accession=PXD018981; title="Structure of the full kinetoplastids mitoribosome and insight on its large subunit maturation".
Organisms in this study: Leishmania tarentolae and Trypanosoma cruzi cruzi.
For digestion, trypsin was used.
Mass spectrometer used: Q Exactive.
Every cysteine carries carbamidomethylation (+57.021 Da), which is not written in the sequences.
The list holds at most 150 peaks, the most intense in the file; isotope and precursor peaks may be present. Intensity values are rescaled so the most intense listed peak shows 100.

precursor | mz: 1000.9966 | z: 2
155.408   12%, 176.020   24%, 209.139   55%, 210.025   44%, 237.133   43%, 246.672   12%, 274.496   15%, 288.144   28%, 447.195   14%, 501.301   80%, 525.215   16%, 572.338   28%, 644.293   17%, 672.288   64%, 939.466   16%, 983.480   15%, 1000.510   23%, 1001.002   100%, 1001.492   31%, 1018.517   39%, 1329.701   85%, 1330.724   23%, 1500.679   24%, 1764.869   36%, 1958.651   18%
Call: HVCAGFPITPDAYAPVGTK (90%)
PTMs: only the fixed ones
Molecular formula: C91H137N23O26S
Theoretical neutral mass: 1999.9826 Da
Precursor mass error: -2.0 ppm
Cleavages seen: 6 of 18
Residues whose order the peaks leave open: H1-V2, C3-G5, P7-T9, P10-Y13, P15-K19
Matched peaks: y5 = 501.30; y6 = 572.34; y10 = 1018.52; y13 = 1329.70; y17 = 1764.87; b2 = 237.13; b5 = 525.22; b6 = 672.29; b9 = 983.48; b14 = 1500.68; a2 = 209.14; a6 = 644.29